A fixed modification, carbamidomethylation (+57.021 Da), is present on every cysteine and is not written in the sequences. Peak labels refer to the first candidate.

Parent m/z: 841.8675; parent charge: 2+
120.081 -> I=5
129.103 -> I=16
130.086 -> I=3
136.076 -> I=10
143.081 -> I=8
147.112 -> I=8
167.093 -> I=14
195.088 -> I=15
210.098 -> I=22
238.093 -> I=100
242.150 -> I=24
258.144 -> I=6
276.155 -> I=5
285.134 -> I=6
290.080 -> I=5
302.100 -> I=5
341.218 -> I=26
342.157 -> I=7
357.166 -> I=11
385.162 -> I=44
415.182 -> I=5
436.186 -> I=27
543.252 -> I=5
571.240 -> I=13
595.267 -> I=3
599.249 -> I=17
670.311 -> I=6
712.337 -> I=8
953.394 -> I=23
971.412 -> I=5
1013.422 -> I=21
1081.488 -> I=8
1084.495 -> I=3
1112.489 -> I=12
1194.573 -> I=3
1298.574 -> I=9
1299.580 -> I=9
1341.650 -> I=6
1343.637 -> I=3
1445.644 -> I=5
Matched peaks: 147.112 y1 +K, 276.155 y2 +E, 436.186 y3 +C, 599.249 y4 +Y, 712.337 y5 +L, 1013.422 y8 +GDE, 1112.489 y9 +V, 1298.574 y10 +W, 1445.644 y11 +F, 238.093 b2 +[+43.0058]-GH, 385.162 b3 +F, 571.240 b4 +W, 670.311 b5 +V, 971.412 b8 +GDE, 1084.495 b9 +L, 129.103 y1-H2O, 130.086 y1-NH3, 258.144 y2-H2O, 953.394 b8-H2O, 210.098 a2, 357.166 a3, 285.134 internal HF, 290.080 internal CE, 302.100 internal GDE, 415.182 internal GDEL, 120.081 imm F, 136.076 imm Y, 1299.580 y10 iso1
Candidates:
#1 [+43.0058]-GHFWVGDELYCEK, probability 0.99
Mods: carbamylation on the N-terminus
Backbone bonds with an ion: 9 of 12
From protein: PDZ and LIM domain protein 2 (PDLIM2, Q96JY6)
Location: 324-336
Precursor neutral mass: 1681.720 Da

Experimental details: The sample derives from Homo sapiens. The peptides result from digestion with trypsin. Fragmentation by HCD.